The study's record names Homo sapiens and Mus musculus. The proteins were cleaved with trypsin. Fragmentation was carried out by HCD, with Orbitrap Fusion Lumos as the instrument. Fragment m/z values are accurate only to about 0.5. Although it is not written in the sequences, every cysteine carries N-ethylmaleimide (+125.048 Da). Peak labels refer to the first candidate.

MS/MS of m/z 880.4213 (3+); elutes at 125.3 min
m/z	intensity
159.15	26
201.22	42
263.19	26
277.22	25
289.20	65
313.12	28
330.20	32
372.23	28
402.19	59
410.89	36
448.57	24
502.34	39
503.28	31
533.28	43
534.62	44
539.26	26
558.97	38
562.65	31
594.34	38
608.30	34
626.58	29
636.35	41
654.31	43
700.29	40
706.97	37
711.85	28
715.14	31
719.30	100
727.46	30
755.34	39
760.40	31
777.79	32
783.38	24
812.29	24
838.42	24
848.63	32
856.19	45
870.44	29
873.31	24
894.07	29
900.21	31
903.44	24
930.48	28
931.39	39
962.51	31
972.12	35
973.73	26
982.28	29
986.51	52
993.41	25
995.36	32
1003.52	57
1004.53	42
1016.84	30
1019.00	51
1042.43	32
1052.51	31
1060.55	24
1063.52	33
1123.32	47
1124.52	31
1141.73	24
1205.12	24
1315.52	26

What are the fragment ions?
719.30 (y6); 289.20 (y2); 402.19 (y3); 1003.52 (b8); 1123.32 (y9); 533.28 (y4); 1004.53 (b8 13C); 755.34 (b6); 502.34 (b8++); 558.97 (b9++); 594.34 (b10++); 608.30 (b5); 1124.52 (y9 13C); 1016.84 (y17++); 838.42 (b7-H2O)

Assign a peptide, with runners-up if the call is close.
ELHDIFTFLATEVEM(+15.99)QGEMINR
Confidence: secure, 99%

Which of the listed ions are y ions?
y2, y3, y4, y6, y9 and y17.

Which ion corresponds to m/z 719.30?
That peak, m/z 719.30, is y6: the last 6 residues (GEMINR), charge 1+.

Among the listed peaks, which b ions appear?
b5, b6, b8, b9 and b10.